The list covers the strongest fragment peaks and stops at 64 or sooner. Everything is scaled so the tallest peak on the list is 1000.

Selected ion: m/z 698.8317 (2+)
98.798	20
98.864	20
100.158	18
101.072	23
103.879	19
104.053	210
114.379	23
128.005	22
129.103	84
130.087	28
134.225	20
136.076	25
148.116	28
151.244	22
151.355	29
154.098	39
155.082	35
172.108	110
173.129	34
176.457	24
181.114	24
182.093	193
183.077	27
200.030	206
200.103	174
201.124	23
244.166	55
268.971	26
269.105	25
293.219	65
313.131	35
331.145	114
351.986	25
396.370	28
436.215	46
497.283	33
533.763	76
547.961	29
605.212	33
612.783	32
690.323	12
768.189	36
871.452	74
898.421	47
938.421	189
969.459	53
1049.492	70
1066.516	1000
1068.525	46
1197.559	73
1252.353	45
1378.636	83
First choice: QAMPATDREYSK
Match confidence: 0.90
Modified residues: none
Molecular formula: C58H93N17O21S
Calculated monoisotopic mass: 1395.6453 Da
Precursor mass error: +2.6 ppm
Backbone bonds with an ion: 5 of 11
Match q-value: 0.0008
Source protein: Hexokinase (FUT82_04650, A0A0B7GQK8)
Location: 102-113
Precursor neutral mass: 1395.649 Da
Labelled peaks:
m/z 101.072: a1
m/z 104.053: immonium M
m/z 129.103: y1-H2O
m/z 130.087: y1-NH3
m/z 136.076: immonium Y
m/z 172.108: a2
m/z 182.093: b2-H2O
m/z 183.077: b2-NH3
m/z 200.103: b2
m/z 313.131: b3-H2O
m/z 331.145: b3
m/z 436.215: b8++
m/z 533.763: y9++
m/z 690.323: precursor-NH3++
m/z 898.421: y7
m/z 969.459: y8
m/z 1049.492: y9-NH3
m/z 1066.516: y9
m/z 1197.559: y10

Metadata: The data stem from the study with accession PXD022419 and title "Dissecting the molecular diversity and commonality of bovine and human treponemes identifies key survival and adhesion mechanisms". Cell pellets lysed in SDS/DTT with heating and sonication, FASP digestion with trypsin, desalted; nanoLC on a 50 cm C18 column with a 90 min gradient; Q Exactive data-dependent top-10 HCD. Proteins were subjected to digestion with trypsin. MS/MS acquired on Q Exactive.